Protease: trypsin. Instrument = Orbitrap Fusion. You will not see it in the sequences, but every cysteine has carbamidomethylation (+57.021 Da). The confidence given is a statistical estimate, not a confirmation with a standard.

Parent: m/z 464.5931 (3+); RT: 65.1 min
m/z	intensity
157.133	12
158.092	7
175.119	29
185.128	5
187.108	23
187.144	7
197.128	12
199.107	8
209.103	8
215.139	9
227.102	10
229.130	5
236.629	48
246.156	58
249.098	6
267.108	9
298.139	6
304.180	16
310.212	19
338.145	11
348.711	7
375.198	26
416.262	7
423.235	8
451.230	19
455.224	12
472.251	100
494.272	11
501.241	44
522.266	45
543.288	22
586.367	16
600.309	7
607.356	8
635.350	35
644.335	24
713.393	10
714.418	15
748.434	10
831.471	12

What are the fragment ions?
y1+ +R = 175.12 | y2+ +A = 246.16 | y3+ +E = 375.20 | y4+ +P = 472.25 | y4++ = 236.63 | y5+ +A = 543.29 | y6+ +T = 644.34 | b2+ +AL = 185.13 | b4+ +EH = 451.23 | b5+ +A = 522.27 | b6+ +I = 635.35 | b7+ +L = 748.43 | y1-NH3+ = 158.09 | y2-NH3+ = 229.13 | y4-NH3+ = 455.22 | b8-H2O+ = 831.47 | a2+ = 157.13 | a4+ = 423.24 | a5+ = 494.27 | a6+ = 607.36 | internal LT-CO = 187.14 | internal LT-H2O = 197.13 | internal PE-CO = 199.11 | internal HA = 209.10 | internal LT = 215.14 | internal PE = 227.10 | internal EH-H2O = 249.10 | internal EH = 267.11 | internal APE = 298.14 | internal EHA = 338.15

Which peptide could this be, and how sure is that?
ALEHAILTAPEAR
Reliability: 99%

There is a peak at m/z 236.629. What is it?
At m/z 236.629 the ion is y4++, which denotes the last 4 residues (PEAR), charge 2+.